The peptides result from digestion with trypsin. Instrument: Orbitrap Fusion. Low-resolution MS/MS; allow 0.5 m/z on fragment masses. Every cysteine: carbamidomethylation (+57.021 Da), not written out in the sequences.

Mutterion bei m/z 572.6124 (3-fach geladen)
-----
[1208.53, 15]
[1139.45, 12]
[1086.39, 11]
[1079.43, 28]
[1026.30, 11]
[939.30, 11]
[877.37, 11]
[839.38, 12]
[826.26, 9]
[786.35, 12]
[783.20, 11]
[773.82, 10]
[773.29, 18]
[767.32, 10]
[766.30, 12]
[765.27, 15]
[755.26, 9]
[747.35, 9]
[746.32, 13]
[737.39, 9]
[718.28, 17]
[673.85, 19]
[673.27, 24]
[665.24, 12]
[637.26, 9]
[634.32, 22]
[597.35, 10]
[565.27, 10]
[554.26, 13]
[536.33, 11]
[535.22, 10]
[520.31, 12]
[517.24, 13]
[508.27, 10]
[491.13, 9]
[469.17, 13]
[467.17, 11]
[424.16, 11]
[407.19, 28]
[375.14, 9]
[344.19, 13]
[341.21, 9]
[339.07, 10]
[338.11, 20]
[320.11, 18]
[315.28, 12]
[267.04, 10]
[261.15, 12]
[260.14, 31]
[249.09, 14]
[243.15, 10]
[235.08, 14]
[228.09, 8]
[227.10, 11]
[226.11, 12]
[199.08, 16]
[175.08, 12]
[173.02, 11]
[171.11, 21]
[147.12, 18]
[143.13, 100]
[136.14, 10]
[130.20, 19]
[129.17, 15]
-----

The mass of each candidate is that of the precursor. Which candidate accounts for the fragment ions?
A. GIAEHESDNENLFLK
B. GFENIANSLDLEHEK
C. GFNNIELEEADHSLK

GIAEHESDNENLFLK (A). Count of matched b and y ions: 17 for A, 2 for B and 3 for C.

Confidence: 0.99
Ions assigned: [(143.13, "a2"), (260.14, "y2"), (407.19, "y3"), (1079.43, "y9"), (673.27, "y11++"), (634.32, "y5"), (171.11, "b2"), (773.29, "y13++"), (147.12, "y1"), (1208.53, "y10"), (746.32, "y6-NH3"), (839.38, "b8"), (520.31, "y4"), (877.37, "y7"), (508.27, "b5"), (243.15, "y2-NH3"), (637.26, "b6")]